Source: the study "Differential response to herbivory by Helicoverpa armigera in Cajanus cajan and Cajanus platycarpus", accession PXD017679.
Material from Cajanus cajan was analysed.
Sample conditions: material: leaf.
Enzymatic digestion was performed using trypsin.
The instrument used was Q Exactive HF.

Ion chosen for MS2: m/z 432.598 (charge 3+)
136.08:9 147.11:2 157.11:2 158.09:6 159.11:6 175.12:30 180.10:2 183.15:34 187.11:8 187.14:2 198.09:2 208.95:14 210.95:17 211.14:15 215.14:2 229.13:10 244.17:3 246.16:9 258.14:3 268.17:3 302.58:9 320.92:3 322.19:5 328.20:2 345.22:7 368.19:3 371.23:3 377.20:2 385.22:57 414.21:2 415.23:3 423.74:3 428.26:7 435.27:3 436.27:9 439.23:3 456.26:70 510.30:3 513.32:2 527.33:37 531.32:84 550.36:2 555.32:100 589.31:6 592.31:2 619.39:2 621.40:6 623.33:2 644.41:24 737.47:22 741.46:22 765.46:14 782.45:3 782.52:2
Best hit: RLDAVPIVSVAR (confidence 99%)
PTMs: none
Elemental formula: C57H102N18O16
Share of listed intensity explained: 83%
Bonds covered: 8 of 11
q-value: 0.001
Source protein: Gibberellin receptor GID1L3 (KK1_036307, A0A151RIL5)
Position in protein: 214-225
Taxon: Cajanus cajan
Fragment ions:
ion	m/z
y1-H2O+	157.11
y1-NH3+	158.09
int(VS-CO)	159.11
y1+	175.12
int(PI-CO)	183.15
int(VS)	187.11
int(PI)	211.14
y2-NH3+	229.13
y2+	246.16
int(SVA)	258.14
int(AVP)	268.17
y3-NH3+	328.20
y3+	345.22
b3-NH3+	368.19
y7++	371.23
b3+	385.22
y4-NH3+	415.23
a4+	428.26
b4-NH3+	439.23
b4+	456.26
y5-H2O+	513.32
a5+	527.33
y5+	531.32
b5+	555.32
y6+	644.41
a7+	737.47
y7+	741.46
b7+	765.46